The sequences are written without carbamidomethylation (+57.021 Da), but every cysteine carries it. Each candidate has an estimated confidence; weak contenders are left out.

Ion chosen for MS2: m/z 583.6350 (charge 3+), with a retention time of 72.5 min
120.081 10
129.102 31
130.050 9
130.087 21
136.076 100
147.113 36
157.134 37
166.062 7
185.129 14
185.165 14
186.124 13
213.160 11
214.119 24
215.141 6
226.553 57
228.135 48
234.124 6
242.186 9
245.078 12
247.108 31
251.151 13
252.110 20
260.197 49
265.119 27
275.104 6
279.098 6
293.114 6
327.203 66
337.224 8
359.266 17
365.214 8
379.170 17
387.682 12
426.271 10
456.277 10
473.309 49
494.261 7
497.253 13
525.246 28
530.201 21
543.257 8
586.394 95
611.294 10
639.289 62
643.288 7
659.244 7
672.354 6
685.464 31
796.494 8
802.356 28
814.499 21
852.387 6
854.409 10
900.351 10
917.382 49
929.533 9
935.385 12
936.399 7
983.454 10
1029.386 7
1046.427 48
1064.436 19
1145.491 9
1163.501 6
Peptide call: EYIHNYDEVINVLK
Posterior probability: 99%
Chemical formula: C80H121N19O25
Mass error: +2.9 ppm
Bond coverage: 11 of 13
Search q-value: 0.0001
Species: Fervidobacterium pennivorans
Neutral mass: 1747.883 Da
Ion assignments: 129.102 [y1-H2O] | 130.087 [y1-NH3] | 136.076 [Imm-Y] | 147.113 [y1] | 185.165 [int(VI-CO)] | 186.124 [int(NV-CO)] | 213.160 [int(VI)] | 214.119 [int(NV)] | 228.135 [int(IN)] | 242.186 [y2-H2O] | 245.078 [int(DE)] | 251.151 [int(IH)] | 252.110 [int(HN)] | 260.197 [y2] | 265.119 [a2] | 275.104 [b2-H2O] | 279.098 [int(YD)] | 293.114 [b2] | 327.203 [int(VIN)] | 359.266 [y3] | 426.271 [int(VINV)] | 473.309 [y4] | 525.246 [b4-H2O] | 530.201 [int(HNYD)] | 543.257 [b4] | 586.394 [y5] | 639.289 [b5-H2O] | 672.354 [y11 2+] | 685.464 [y6] | 796.494 [y7-H2O] | 802.356 [b6-H2O] | 814.499 [y7] | 917.382 [b7-H2O] | 929.533 [y8] | 935.385 [b7] | 1046.427 [b8-H2O] | 1064.436 [b8] | 1145.491 [b9-H2O] | 1163.501 [b9]

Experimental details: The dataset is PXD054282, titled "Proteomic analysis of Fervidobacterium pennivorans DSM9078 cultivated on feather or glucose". Sampled organism(s): Fervidobacterium pennivorans DSM 9078. Conditions of this sample: strain: DSM 9078; genome: CP003260. The proteins underwent trypsin digestion. Measurements were performed with Orbitrap Exploris 480 as the instrument.